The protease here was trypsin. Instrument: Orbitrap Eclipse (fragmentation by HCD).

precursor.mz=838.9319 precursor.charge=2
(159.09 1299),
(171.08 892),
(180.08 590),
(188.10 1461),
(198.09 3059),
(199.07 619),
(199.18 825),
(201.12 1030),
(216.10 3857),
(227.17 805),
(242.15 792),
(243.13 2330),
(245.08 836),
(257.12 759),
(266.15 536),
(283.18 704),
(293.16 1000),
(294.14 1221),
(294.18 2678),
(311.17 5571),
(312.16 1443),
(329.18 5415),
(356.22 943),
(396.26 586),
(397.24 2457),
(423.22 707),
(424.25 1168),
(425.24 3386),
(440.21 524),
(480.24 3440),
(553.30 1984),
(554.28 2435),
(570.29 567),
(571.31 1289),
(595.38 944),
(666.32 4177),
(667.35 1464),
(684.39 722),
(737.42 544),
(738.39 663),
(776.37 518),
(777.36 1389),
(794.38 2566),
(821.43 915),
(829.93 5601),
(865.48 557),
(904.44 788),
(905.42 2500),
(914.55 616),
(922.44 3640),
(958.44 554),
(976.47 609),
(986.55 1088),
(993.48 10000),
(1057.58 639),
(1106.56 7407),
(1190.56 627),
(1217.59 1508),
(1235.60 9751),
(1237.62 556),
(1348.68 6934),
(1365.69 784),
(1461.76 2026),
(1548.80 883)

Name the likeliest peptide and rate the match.
QSIIELAQQWGEFK (confidence 0.99)

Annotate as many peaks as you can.
y2 (294.18), y3 (423.22), y4 (480.24), y5 (666.32), y6 (794.38), y7 (922.44), y8 (993.48), y9 (1106.56), y10 (1235.60), y11 (1348.68), y12 (1461.76), y13 (1548.80), b2 (216.10), b3 (329.18), b5 (571.31), b6 (684.39), y6-H2O (776.37), y6-NH3 (777.36), y7-NH3 (905.42), y10-H2O (1217.59), b2-H2O (198.09), b2-NH3 (199.07), b3-H2O (311.17), b3-NH3 (312.16), b4-H2O (424.25), b4-NH3 (425.24), b5-H2O (553.30), b5-NH3 (554.28), b7-H2O (737.42), b11-NH3 (1237.62), b12-H2O (1365.69), a2 (188.10), precursor-H2O²⁺ (829.93), int. II-CO (199.18), int. SI (201.12), int. II (227.17), int. IE (243.13), int. QQ (257.12), int. IIE (356.22), Imm-W (159.09)

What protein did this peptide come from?
Branched-chain-amino-acid aminotransferase (Bcat1, A0A8C2M2P4), residues 352 to 365 (shared; other genes: 1).